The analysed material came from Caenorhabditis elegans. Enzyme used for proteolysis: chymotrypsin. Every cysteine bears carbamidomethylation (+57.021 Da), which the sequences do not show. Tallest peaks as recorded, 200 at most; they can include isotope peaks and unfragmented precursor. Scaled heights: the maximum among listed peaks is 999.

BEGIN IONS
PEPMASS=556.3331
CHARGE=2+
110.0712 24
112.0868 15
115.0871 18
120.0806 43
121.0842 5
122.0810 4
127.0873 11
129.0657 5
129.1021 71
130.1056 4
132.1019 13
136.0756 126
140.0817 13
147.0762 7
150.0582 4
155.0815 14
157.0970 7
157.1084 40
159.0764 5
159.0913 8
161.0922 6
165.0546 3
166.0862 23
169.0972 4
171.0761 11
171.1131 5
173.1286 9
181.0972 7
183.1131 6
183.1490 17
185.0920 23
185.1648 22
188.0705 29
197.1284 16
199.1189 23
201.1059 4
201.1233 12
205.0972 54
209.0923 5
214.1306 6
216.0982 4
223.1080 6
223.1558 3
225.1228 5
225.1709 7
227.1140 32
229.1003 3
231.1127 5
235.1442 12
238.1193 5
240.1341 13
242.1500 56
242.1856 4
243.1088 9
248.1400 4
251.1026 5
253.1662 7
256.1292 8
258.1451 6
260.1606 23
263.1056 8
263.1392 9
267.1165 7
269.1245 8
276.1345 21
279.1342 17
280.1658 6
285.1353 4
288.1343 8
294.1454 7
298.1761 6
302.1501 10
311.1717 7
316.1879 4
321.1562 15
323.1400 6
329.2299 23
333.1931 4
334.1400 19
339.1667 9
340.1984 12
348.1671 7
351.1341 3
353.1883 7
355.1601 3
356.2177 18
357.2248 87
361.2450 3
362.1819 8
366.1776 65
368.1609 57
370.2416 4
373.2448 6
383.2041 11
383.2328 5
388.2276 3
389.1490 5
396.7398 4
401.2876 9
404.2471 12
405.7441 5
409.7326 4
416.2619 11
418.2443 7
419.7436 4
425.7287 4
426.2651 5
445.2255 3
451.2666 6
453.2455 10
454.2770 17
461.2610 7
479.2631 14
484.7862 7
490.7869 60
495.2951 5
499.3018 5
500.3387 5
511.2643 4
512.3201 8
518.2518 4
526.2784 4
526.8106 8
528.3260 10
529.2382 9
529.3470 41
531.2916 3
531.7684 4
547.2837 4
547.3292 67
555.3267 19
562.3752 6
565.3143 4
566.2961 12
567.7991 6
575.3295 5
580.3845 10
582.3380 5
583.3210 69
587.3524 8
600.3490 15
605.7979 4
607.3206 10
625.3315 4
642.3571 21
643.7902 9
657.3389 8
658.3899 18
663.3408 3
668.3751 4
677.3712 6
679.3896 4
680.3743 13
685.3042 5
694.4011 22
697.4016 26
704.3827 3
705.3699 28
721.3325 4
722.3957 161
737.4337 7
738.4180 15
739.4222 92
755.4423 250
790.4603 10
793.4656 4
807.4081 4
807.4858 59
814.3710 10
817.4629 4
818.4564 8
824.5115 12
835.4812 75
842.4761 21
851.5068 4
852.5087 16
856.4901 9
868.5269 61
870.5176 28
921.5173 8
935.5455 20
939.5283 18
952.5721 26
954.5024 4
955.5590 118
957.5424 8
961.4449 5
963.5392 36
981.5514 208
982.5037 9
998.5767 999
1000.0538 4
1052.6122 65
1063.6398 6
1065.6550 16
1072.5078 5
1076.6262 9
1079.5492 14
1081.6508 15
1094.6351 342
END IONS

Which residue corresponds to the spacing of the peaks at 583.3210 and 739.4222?
Observed difference: 156.1012. Matching residue: arginine (R). Residue mass: 156.1011.

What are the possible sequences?
RSLPERIQL, probability 99%

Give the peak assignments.
755.44	y6
722.40	b6-NH3
955.56	y8
739.42	b6
357.22	b3
835.48	b7-NH3
583.32	b5
547.33	precursor-H2O^2+
868.53	y7
490.79	b8^2+
242.15	y2-H2O
529.35	y4
963.54	b8-NH3
227.11	b2-NH3
260.16	y2
329.23	a3
555.33	a5
658.39	y5
356.22	y3-NH3
454.28	b4
852.51	b7
738.42	y6-NH3
112.09	imm. R-NH3
132.10	y1
340.20	b3-NH3
566.30	b5-NH3
824.51	a7
383.20	int PER
512.32	y4-NH3
418.24	b7-NH3^2+
737.43	y6-H2O
373.24	y3
298.18	int SLP
280.17	int SLP-H2O
565.31	b5-H2O
851.51	y7-NH3

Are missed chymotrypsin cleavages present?
No, none.

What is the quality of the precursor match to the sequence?
Calculated m/z: 556.3327; error: +0.6 ppm.

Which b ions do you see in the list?
b3, b4, b5, b6, b7 and b8.

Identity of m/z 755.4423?
It is y6 at m/z 755.4423: the last 6 residues (PERIQL), charge 1+.